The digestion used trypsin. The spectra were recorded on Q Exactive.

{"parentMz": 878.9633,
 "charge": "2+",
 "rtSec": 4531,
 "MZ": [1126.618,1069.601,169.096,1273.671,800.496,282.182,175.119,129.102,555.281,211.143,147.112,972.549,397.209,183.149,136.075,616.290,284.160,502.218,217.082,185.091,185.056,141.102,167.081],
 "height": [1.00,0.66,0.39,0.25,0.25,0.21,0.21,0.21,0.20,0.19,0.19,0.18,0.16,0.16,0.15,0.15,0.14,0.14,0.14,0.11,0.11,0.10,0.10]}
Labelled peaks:
y1	175.119
y7	800.496
y9	972.549
y10	1069.601
y11	1126.618
b2	217.082
int PA-CO	141.102
int PA	169.096
Ranking:
1) TDVPAFGPGDTVVVQVR - fairly high
PTMs: none
Mass error: -2.0 ppm
Intensity explained: 54%
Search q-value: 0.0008